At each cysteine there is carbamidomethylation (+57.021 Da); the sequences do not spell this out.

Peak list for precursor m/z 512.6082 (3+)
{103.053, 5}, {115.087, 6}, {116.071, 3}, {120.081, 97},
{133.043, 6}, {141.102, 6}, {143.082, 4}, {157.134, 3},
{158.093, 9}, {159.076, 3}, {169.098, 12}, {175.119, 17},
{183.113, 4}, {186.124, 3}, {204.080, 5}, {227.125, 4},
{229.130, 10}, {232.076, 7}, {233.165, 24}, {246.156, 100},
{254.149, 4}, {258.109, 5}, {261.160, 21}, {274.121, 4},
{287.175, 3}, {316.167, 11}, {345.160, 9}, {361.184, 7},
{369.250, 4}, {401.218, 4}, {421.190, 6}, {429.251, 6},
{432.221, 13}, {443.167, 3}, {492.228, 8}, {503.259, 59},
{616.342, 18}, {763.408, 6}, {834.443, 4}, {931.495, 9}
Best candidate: IFLCAPAFIAADAR
Posterior probability: 99%
Not ruled out: none
Molecular formula: C71H110N18O18S
Error: +4.0 ppm
Intensity explained: 92%
Cleavages seen: 10 of 13
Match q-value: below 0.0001
Protein match: Alpha/beta fold hydrolase (FUT82_12860, A0A0B7GWZ7)
Location: 118-131
Ion assignments:
{103.053, 5} (?), {115.087, 6} (AA-28 internal), {116.071, 3} (?), {120.081, 97} (imm F),
{133.043, 6} (imm C(cam)), {141.102, 6} (AP-28 internal), {143.082, 4} (AA internal), {157.134, 3} (?),
{158.093, 9} (y1-17), {159.076, 3} (?), {169.098, 12} (AP internal), {175.119, 17} (y1),
{183.113, 4} (?), {186.124, 3} (?), {204.080, 5} (CA-28 internal), {227.125, 4} (?),
{229.130, 10} (y2-17), {232.076, 7} (CA internal), {233.165, 24} (a2), {246.156, 100} (y2),
{254.149, 4} (?), {258.109, 5} (AAD internal), {261.160, 21} (b2), {274.121, 4} (LC internal),
{287.175, 3} (?), {316.167, 11} (PAF internal), {345.160, 9} (LCA internal), {361.184, 7} (y3),
{369.250, 4} (?), {401.218, 4} (?), {421.190, 6} (FLC internal), {429.251, 6} (PAFI internal),
{432.221, 13} (y4), {443.167, 3} (?), {492.228, 8} (FLCA internal), {503.259, 59} (y5),
{616.342, 18} (y6), {763.408, 6} (y7), {834.443, 4} (y8), {931.495, 9} (y9)

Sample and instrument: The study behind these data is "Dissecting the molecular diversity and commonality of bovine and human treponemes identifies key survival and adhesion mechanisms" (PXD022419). Digestion was done with trypsin. These spectra were measured on Q Exactive.